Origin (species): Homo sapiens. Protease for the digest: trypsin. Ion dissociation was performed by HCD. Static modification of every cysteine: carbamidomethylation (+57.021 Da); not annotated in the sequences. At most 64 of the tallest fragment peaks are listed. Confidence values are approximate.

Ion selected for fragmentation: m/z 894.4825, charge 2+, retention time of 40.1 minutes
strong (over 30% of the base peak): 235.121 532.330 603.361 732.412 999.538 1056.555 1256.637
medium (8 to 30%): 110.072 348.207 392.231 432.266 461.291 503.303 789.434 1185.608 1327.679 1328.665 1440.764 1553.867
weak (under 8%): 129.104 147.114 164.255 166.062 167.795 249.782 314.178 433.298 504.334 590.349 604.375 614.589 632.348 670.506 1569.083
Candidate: PHLLAAEGPAAQEAWVK
Certainty: 99%
Other possibilities: none found
Chemical formula: C82H126N22O23 | Monoisotopic mass: 1786.9366 Da | Explained intensity: 80% | Bonds covered: 11 of 16 | Species: Homo sapiens | Measured neutral mass: 1786.950 Da | Residues whose order the peaks leave open: P1-H2, P9-Q12, W15-V16
Peak identities: imm. H (110.072) | y1-H2O (129.104) | y1 (147.114) | b2 (235.121) | b3 (348.207) | y3 (432.266) | a4 (433.298) | b4 (461.291) | y4 (503.303) | a5 (504.334) | b5 (532.330) | y5 (632.348) | b7 (732.412) | b8 (789.434) | y9 (999.538) | y10 (1056.555) | y11 (1185.608) | y12 (1256.637) | y13 (1327.679) | y14 (1440.764)